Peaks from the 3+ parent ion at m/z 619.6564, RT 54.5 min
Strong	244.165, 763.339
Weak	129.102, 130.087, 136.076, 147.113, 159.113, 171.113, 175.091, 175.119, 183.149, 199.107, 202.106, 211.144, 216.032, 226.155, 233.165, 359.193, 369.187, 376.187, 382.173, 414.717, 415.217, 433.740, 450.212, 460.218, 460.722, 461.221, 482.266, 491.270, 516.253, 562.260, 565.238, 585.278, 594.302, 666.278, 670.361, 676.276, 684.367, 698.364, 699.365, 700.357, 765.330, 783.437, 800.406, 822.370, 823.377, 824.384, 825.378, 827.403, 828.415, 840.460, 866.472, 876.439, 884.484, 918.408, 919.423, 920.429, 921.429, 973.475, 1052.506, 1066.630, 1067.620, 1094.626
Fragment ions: 175.119 y_1 +R | 450.212 y_3 +C[+71.0371]T | 565.238 y_4 +D | 666.278 y_5 +T | 763.339 y_6 +P | 382.173 y_6++ | 973.475 y_8 +PI | 171.113 b_2 +IG | 684.367 b_6 | 783.437 b_7 +V | 884.484 b_8 +T | 491.270 b_9++ +P | 1094.626 b_10 +I | 866.472 b_8-H2O | 433.740 b_8-H2O++ | 482.266 b_9-H2O++ | 1066.630 a_10
Proposed sequence: IGRIEDVTPIPTDC[+71.0371]TR (moderate, 75%)

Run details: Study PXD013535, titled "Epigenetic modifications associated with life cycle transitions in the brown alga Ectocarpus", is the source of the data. Organism: Ectocarpus siliculosus. Conditions of this sample: strain: Ec32; material: histones from isolated nuclei; extract: acid-extracted histones, SDS-PAGE gel band, protease digest. Enzyme: trypsin. Instrument: Q Exactive HF-X (fragmentation by HCD).